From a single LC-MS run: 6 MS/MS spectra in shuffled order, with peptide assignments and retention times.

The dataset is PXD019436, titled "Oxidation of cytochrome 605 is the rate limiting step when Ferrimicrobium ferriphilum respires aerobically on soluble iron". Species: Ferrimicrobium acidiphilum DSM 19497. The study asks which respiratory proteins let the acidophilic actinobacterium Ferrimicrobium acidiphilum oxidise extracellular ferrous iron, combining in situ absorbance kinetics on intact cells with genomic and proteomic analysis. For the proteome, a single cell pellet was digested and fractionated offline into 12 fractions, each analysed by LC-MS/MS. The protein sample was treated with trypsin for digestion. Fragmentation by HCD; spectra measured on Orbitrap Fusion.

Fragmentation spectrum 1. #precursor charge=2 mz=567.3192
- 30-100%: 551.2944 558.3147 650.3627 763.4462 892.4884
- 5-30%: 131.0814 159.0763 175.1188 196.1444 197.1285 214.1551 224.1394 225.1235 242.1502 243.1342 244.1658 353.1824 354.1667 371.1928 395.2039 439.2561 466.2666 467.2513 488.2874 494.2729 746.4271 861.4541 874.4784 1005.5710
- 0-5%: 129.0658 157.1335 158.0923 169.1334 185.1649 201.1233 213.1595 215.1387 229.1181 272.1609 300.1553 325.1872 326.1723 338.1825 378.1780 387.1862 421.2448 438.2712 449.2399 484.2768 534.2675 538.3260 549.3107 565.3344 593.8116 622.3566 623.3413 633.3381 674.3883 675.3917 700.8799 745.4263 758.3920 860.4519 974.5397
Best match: QLEIVGVGYR [99%]
Fragment ions:
158.0923  y(1)-NH3+
175.1188  y(1)+
185.1649  int(IV-CO)
213.1595  int(IV)
214.1551  a(2)+
215.1387  int(LE-CO)
224.1394  b(2)-H2O+
225.1235  b(2)-NH3+
242.1502  b(2)+
243.1342  int(LE)
338.1825  y(2)+
353.1824  b(3)-H2O+
354.1667  b(3)-NH3+
371.1928  b(3)+
378.1780  y(3)-NH3+
395.2039  y(3)+
466.2666  b(4)-H2O+
467.2513  b(4)-NH3+
484.2768  b(4)+
494.2729  y(4)+
534.2675  y(5)-NH3+
551.2944  y(5)+
558.3147  prec-H2O++
565.3344  b(5)-H2O+
622.3566  b(6)-H2O+
623.3413  b(6)-NH3+
633.3381  y(6)-NH3+
650.3627  y(6)+
746.4271  y(7)-NH3+
763.4462  y(7)+
874.4784  y(8)-H2O+
892.4884  y(8)+
1005.5710  y(9)+
Apparently also in the isolation window: SALDASVPFPK, 2+, precursor 566.31. Ions: b(2)+ 159.0763, y(2)+ 244.1658, b(3)+ 272.1609, b(4)+ 387.1862, y(4)+ 488.2874, y(6)+ 674.3883, y(7)+ 745.4263, y(8)+ 860.4519
Recorded at 30.8 min

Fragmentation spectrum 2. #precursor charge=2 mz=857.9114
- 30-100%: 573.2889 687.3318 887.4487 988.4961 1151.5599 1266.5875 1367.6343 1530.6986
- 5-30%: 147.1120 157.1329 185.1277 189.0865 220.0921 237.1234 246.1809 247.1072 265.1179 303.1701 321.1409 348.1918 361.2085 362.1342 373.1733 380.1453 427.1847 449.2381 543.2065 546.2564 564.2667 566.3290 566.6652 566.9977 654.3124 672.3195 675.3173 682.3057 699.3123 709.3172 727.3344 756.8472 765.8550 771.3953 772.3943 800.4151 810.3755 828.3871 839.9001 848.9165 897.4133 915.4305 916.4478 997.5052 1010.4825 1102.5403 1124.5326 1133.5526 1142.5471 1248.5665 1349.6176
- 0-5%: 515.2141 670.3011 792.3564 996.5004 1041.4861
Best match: ALYTDYTSLNPDDVK [99%]
Fragment ions:
147.1120  y(1)+
157.1329  a(2)+
185.1277  b(2)+
189.0865  int(TS)
237.1234  int(YT-CO)
246.1809  y(2)+
247.1072  int(YT-H2O)
265.1179  int(YT)
348.1918  b(3)+
361.2085  y(3)+
362.1342  int(YTD-H2O)
380.1453  int(YTD)
427.1847  int(PDDV)
449.2381  b(4)+
543.2065  int(YTDY)
546.2564  b(5)-H2O+
564.2667  b(5)+
573.2889  y(5)+
670.3011  y(6)-NH3+
675.3173  y(12)-H2O++
687.3318  y(6)+
709.3172  b(6)-H2O+
727.3344  b(6)+
756.8472  y(13)-H2O++
765.8550  y(13)++
800.4151  y(7)+
810.3755  b(7)-H2O+
887.4487  y(8)+
988.4961  y(9)+
1010.4825  b(9)-H2O+
1124.5326  b(10)-H2O+
1133.5526  y(10)-H2O+
1142.5471  b(10)+
1151.5599  y(10)+
1248.5665  y(11)-H2O+
1266.5875  y(11)+
1349.6176  y(12)-H2O+
1367.6343  y(12)+
1530.6986  y(13)+
Recorded at 32.9 min

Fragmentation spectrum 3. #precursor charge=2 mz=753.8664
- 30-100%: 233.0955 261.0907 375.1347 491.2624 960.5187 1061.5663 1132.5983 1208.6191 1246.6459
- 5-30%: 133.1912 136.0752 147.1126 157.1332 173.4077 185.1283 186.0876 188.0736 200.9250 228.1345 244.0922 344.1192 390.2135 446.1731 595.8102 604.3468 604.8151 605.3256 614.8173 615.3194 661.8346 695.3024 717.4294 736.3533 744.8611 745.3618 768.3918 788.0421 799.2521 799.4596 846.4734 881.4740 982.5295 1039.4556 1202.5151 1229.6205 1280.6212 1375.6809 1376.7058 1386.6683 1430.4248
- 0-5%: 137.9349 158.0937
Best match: MENATNELLTGWK [99%]
Fragment ions:
147.1126  y(1)+
158.0937  int(NA-CO)
186.0876  int(NA)
233.0955  a(2)+
244.0922  int(EN)
261.0907  b(2)+
375.1347  b(3)+
390.2135  y(3)+
446.1731  b(4)+
491.2624  y(4)+
604.3468  y(5)+
614.8173  y(11)-H2O++
615.3194  y(11)-NH3++
717.4294  y(6)+
744.8611  prec-H2O++
745.3618  prec-NH3++
846.4734  y(7)+
960.5187  y(8)+
1061.5663  y(9)+
1132.5983  y(10)+
1229.6205  y(11)-NH3+
1246.6459  y(11)+
1375.6809  y(12)+
Recorded at 34.4 min

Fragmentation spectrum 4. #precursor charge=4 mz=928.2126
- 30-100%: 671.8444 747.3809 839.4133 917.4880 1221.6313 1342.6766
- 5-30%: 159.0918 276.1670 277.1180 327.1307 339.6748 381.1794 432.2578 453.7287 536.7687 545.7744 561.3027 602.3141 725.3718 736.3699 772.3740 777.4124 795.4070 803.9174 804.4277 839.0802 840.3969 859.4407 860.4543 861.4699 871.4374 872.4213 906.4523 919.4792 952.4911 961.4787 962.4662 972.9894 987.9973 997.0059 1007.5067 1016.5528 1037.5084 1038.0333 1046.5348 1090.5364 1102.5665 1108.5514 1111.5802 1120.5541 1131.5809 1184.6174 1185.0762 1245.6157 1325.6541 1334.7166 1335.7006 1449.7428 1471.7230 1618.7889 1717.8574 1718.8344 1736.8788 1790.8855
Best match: RLFNM(+15.99)VETTILDGTQWAVFEPNDVGLWEGVTR [99%]
Fragment ions:
159.0918  W immonium
276.1670  y(2)+
277.1180  int(FE)
327.1307  int(PND)
339.6748  b(5)++
432.2578  y(4)+
453.7287  b(7)++
545.7744  b(9)-H2O++
561.3027  y(5)+
602.3141  b(10)-H2O++
671.8444  y(12)++
725.3718  b(12)++
736.3699  y(13)++
747.3809  y(6)+
777.4124  b(6)+
795.4070  b(14)-H2O++
859.4407  y(15)++
860.4543  y(7)+
906.4523  b(7)+
917.4880  y(8)+
961.4787  b(16)++
987.9973  y(17)++
997.0059  b(17)++
1007.5067  b(8)+
1016.5528  y(9)+
1046.5348  b(18)++
1090.5364  b(9)-H2O+
1108.5514  b(9)+
1131.5809  y(10)+
1221.6313  b(10)+
1245.6157  y(11)+
1325.6541  y(12)-NH3+
1334.7166  b(11)+
1342.6766  y(12)+
1449.7428  b(12)+
1471.7230  y(13)+
1618.7889  y(14)+
1717.8574  y(15)+
1718.8344  b(15)-NH3+
Recorded at 50.7 min

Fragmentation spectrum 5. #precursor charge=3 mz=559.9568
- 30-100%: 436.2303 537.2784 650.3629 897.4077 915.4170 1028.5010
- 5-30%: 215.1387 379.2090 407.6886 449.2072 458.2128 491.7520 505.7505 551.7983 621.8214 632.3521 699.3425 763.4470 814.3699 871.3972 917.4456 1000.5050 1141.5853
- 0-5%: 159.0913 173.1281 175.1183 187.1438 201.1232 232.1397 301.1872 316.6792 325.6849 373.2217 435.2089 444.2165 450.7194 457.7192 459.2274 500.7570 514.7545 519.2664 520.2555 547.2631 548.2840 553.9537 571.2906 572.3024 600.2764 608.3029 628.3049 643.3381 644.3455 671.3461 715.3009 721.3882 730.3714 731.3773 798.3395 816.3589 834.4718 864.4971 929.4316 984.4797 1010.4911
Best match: VARDEGADTILTGFGR [99%]
Fragment ions:
175.1183  y(1)+
187.1438  int(TI-CO)
215.1387  int(TI)
232.1397  y(2)+
316.6792  y(6)-H2O++
325.6849  y(6)++
373.2217  y(7)-H2O++
379.2090  y(3)+
407.6886  b(8)++
436.2303  y(4)+
449.2072  b(9)-H2O++
458.2128  b(9)++
505.7505  b(10)-H2O++
514.7545  b(10)++
519.2664  y(5)-H2O+
520.2555  y(5)-NH3+
537.2784  y(5)+
553.9537  prec-H2O+++
621.8214  b(12)++
628.3049  b(6)+
632.3521  y(6)-H2O+
650.3629  y(6)+
671.3461  a(7)+
699.3425  b(7)+
763.4470  y(7)+
814.3699  b(8)+
864.4971  y(8)+
897.4077  b(9)-H2O+
915.4170  b(9)+
1000.5050  a(10)+
1010.4911  b(10)-H2O+
1028.5010  b(10)+
1141.5853  b(11)+
Apparently also in the isolation window: SIWSAVGDPGK, 2+, precursor 558.79. Ions: b(2)+ 201.1232, y(3)+ 301.1872, y(6)+ 572.3024, y(7)+ 643.3381, b(6)+ 644.3455, y(8)+ 730.3714
Recorded at 30.4 min

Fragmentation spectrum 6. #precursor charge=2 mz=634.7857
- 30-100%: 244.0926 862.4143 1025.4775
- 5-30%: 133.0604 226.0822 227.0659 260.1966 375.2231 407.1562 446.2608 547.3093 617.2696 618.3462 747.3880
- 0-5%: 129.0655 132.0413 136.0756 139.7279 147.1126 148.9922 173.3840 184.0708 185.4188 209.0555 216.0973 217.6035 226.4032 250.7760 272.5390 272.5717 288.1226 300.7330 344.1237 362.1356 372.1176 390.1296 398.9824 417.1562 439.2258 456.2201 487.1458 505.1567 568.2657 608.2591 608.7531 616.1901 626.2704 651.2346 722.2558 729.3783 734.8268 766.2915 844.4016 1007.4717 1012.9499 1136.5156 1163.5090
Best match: DQYDEATADLK [99%]
Fragment ions:
136.0756  Y immonium
147.1126  y(1)+
216.0973  a(2)+
226.0822  b(2)-H2O+
227.0659  b(2)-NH3+
244.0926  b(2)+
260.1966  y(2)+
375.2231  y(3)+
390.1296  b(3)-NH3+
407.1562  b(3)+
446.2608  y(4)+
505.1567  b(4)-NH3+
547.3093  y(5)+
568.2657  y(10)-H2O++
618.3462  y(6)+
626.2704  prec-NH3++
722.2558  b(6)+
729.3783  y(7)-H2O+
747.3880  y(7)+
844.4016  y(8)-H2O+
862.4143  y(8)+
1007.4717  y(9)-H2O+
1025.4775  y(9)+
1136.5156  y(10)-NH3+
Recorded at 24.7 min